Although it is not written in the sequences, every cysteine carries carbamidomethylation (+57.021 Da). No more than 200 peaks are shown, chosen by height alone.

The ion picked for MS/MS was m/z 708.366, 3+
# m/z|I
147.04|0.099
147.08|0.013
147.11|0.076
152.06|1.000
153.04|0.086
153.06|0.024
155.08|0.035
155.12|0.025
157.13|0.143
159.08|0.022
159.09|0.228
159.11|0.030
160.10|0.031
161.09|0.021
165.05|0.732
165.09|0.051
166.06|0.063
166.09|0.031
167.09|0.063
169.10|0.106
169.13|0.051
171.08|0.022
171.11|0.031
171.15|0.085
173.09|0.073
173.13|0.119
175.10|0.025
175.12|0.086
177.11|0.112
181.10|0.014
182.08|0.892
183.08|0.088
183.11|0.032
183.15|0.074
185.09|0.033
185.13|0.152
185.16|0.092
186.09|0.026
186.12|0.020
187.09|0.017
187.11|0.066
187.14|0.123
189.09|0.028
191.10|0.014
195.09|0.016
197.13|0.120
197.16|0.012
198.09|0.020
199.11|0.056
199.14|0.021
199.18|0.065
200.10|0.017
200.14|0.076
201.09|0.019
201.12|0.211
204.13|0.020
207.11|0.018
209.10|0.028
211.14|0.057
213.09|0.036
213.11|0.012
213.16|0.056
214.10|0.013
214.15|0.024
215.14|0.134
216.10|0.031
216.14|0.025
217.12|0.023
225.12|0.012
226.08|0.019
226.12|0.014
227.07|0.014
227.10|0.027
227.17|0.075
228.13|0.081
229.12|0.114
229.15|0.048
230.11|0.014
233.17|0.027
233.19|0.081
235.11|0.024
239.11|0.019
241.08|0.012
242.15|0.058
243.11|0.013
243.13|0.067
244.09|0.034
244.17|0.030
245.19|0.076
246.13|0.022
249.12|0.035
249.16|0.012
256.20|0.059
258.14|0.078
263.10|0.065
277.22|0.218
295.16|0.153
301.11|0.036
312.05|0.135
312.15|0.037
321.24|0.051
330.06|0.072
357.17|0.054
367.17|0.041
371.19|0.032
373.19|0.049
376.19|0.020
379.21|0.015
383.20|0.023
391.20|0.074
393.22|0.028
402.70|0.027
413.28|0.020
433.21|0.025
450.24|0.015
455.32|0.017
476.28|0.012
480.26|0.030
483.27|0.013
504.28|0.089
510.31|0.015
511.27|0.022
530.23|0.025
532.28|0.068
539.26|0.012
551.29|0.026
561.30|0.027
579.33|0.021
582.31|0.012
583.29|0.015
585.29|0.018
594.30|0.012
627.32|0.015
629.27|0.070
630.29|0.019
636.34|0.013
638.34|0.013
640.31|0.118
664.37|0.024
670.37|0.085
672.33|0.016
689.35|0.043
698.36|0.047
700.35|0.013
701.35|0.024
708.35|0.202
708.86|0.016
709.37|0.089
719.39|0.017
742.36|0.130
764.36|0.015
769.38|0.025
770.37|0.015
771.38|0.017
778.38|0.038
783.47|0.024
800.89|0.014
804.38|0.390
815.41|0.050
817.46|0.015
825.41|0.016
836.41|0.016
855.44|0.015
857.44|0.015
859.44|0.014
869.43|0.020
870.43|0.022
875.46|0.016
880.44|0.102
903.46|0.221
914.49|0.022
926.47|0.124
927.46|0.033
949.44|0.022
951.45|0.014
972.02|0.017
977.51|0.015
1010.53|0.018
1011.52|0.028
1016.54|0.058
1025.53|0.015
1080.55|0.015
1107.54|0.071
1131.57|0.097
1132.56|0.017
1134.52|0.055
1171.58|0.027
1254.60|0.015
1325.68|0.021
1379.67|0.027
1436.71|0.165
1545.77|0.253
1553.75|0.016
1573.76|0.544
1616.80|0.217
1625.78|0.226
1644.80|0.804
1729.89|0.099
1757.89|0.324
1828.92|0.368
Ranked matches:
  KFDLGQDVIDFTGHALALY, probability 99%
PTMs: none
Chemical formula: C99H147N23O29
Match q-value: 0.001
Precursor neutral mass: 2122.076 Da
Peptide ends: one end was not made by the enzyme
Residues the ladder does not order: K1-D3, F11-T12
Fragment annotation:
mz,ion
182.08,y1
295.16,y2
1107.54,y10
391.20,b3
504.28,b4
561.30,b5
689.35,b6
804.38,b7
402.70,b7 2+
903.46,b8
1016.54,b9
1131.57,b10
1379.67,b12
1436.71,b13
1573.76,b14
1644.80,b15
1757.89,b16
1828.92,b17
1545.77,y14-NH3
373.19,b3-H2O
672.33,b6-NH3
778.38,b14-H2O 2+
870.43,b16-H2O 2+
476.28,a4
875.46,a8
1616.80,a15
1729.89,a16
301.11,int(GQD)
367.17,int(TGHA)
376.19,int(FDL)
379.21,int(GHAL)
393.22,int(HALA)
183.08,y1 isotope

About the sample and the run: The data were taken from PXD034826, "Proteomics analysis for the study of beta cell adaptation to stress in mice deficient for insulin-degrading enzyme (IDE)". Material from Mus musculus was analysed. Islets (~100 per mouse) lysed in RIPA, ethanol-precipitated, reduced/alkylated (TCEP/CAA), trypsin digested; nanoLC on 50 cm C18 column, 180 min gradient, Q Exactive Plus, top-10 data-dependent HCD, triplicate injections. Sample details: strain: NOD; material: pancreatic islets. Protease: trypsin. Fragment peaks have been charge-reduced to 1+ wherever their charge could be determined.